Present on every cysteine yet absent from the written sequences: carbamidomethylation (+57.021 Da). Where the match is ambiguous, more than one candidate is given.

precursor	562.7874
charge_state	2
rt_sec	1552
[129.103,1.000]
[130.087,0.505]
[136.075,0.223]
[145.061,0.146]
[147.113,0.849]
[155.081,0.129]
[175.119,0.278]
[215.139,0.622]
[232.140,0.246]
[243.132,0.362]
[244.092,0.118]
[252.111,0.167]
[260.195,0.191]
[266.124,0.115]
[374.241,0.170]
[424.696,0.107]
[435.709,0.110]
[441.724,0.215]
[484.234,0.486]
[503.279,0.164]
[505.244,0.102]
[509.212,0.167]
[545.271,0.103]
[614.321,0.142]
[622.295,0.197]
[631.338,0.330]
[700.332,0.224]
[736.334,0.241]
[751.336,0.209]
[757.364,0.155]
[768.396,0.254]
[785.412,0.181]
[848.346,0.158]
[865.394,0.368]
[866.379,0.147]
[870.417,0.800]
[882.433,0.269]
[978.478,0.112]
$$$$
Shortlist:
1. LENHQENLK	secure, 99%
Modifications: none | Elemental formula: C47H77N15O17 | Monoisotopic mass: 1123.5622 Da | Mass error: -1.7 ppm | Matched intensity: 65% | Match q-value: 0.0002 | Protein: Cell growth-regulating nucleolar protein (Lyar, Q6AYK5) | Protein's organism: Rattus norvegicus | Neutral mass: 1123.560 Da
Annotated peaks:
y1 +K	147.113
y2 +L	260.195
y3 +N	374.241
y4 +E	503.279
y5 +Q	631.338
y6 +H	768.396
y7 +N	882.433
y7^2+	441.724
b2 +LE	243.132
b5 +NHQ	622.295
b6 +E	751.336
b7 +N	865.394
b8 +L	978.478
y1-H2O	129.103
y1-NH3	130.087
y5-NH3	614.321
b7-NH3	848.346
a2	215.139
internal-EN	244.092
internal-NH	252.111
internal-HQ	266.124
internal-ENHQ	509.212

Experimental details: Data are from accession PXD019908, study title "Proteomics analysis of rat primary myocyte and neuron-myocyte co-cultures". Derived from Rattus norvegicus. The study asks how sympathetic neurons affect cardiomyocyte network dynamics and conduction, using neonatal rat cardiomyocyte monocultures and sympathetic stellate neuron–cardiomyocyte co-cultures. Label-free proteomics compared co-cultures with myocyte monocultures. Only the co-culture runs are in this set. Proteins were proteolysed with trypsin. The peptides were measured on Q Exactive.